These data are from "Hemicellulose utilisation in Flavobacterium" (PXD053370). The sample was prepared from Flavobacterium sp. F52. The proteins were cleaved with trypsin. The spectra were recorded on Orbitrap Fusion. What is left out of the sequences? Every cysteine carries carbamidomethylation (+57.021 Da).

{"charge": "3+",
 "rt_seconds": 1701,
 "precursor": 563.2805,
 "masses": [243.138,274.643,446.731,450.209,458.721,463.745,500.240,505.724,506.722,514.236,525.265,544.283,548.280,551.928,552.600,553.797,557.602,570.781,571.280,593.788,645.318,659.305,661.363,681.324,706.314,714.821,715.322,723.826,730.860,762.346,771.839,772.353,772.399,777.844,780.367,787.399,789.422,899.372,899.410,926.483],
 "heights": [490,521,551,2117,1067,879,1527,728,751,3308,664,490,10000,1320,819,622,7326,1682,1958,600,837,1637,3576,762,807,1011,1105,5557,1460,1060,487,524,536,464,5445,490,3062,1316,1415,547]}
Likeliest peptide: KIEMMEHQLPFER - 99%
Elemental formula: C74H118N20O21S2; Monoisotopic mass: 1686.8222 Da; Precursor mass error: -1.5 ppm; Stretches of unproven order: M5-E6, P10-R13
Assigned peaks: 274.643 y4++, 450.209 b7++, 463.745 y7++, 505.724 b8-NH3++, 514.236 b8++, 548.280 y4+, 557.602 prec-NH3+++, 570.781 b9++, 571.280 b9++ M+1, 593.788 y9++, 659.305 y10++, 661.363 y5+, 714.821 y11-H2O++, 715.322 y11-NH3++, 723.826 y11++, 762.346 b6+, 772.399 y6-NH3+, 780.367 y12++, 789.422 y6+, 899.410 b7+, 926.483 y7+